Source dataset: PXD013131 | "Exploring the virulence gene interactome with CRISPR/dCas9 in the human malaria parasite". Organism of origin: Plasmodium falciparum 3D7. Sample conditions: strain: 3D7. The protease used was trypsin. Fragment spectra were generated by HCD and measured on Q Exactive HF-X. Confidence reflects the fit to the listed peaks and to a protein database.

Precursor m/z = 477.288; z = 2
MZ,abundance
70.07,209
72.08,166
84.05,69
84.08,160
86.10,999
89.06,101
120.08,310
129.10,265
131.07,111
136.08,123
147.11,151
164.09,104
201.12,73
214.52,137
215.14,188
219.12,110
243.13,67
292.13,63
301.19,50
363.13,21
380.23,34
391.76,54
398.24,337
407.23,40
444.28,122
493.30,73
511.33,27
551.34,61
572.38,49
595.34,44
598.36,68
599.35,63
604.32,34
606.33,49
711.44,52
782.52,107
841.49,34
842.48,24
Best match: EIISLPPGK
Posterior probability: 0.99
Not ruled out: none
Modifications: none
Theoretical neutral mass: 952.5593 Da
Intensity explained: 58%
Backbone bonds with an ion: 6 of 8
From protein: Replication factor C subunit 4, putative (PF3D7_1241700, Q8I512)
Position in protein: 106-114
Species: Plasmodium falciparum
Neutral mass: 952.561 Da
Residues whose order the peaks leave open: E1-I2, P7-G8
Assigned peaks: {"imm P": 70.07, "imm E-H2O": 84.05, "imm K-NH3": 84.08, "imm L/I": 86.10, "y(1)-H2O": 129.10, "y(1)": 147.11, "int IS": 201.12, "a(2)": 215.14, "b(2)": 243.13, "y(3)": 301.19, "y(4)-H2O": 380.23, "y(4)": 398.24, "y(5)": 511.33, "y(6)": 598.36, "y(7)": 711.44}